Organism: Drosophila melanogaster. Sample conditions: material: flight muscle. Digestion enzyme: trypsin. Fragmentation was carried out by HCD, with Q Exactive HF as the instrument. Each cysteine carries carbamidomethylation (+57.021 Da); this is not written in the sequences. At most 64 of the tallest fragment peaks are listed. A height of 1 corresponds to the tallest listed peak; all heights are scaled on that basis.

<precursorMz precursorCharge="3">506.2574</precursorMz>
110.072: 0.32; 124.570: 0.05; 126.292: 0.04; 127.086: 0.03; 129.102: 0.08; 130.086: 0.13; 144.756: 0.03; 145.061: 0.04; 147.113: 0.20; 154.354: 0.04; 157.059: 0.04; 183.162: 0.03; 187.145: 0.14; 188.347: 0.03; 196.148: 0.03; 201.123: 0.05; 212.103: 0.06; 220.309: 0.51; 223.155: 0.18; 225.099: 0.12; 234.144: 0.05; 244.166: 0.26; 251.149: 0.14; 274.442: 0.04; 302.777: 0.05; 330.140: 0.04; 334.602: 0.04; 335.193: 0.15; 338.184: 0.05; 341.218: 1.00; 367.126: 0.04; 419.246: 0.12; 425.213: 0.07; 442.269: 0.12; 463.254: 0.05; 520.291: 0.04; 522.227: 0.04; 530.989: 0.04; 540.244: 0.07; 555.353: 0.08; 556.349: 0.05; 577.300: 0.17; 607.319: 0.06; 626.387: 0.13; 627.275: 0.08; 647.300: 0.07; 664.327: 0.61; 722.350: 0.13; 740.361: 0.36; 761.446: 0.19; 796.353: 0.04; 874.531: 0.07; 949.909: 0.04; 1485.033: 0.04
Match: ISHSLSDISNQTSK
Chance of being right: 99%
Alternatives: -
Elemental formula: C62H105N19O25 | Precursor mass error: -1.7 ppm | Share of listed intensity explained: 39% | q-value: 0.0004 | Neutral mass: 1515.750 Da | Order taken from the database: I1-S2, L5-D7
Interpreted peaks:
y1 147.113
y2 234.144
y3 335.193
y4 463.254
y5 577.300
y6 664.327
b2 201.123
b3 338.184
b4 425.213
b7 740.361
y1-H2O 129.102
y1-NH3 130.086
y6-NH3 647.300
b5-H2O 520.291
b6-H2O 607.319
b7-H2O 722.350
int SNQ 330.140
immonium H 110.072
Probably mixed in: DGPNALTPPK, 2+, precursor 505.27. Ions: y2 244.166, y3 341.218, y4 442.269, y5 555.353, y6 626.387